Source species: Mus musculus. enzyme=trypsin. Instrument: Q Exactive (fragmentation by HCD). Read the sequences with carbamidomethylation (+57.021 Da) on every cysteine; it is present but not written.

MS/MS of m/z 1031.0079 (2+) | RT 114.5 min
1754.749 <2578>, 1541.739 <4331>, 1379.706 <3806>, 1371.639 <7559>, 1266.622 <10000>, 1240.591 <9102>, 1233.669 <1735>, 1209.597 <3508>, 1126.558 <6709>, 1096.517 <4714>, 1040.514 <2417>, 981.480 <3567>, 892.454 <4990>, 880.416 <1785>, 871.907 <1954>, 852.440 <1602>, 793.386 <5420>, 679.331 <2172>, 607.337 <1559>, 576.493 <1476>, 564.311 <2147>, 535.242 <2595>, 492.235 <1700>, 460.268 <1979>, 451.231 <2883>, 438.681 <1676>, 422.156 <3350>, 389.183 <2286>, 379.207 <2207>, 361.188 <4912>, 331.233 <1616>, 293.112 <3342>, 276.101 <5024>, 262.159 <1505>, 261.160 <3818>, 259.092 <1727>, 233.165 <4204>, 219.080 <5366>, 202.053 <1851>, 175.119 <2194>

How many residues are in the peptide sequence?
18 residues in total.

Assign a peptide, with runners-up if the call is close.
  FLYEELGLDSTDAFEALK, 0.99

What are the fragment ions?
233.165 a2, 261.160 b2, 331.233 y3, 422.156 internal YEE, 460.268 y4, 535.242 internal LYEE, 607.337 y5, 981.480 y9, 1096.517 y10, 1209.597 y11, 1266.622 y12, 1379.706 y13

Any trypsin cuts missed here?
None were missed.

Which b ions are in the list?
b2.

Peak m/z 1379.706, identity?
m/z 1379.706 is y13: the last 13 residues (LGLDSTDAFEALK), charge 1+.

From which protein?
Prolyl endopeptidase-like (Prepl, Q8C167), residues 703 to 720.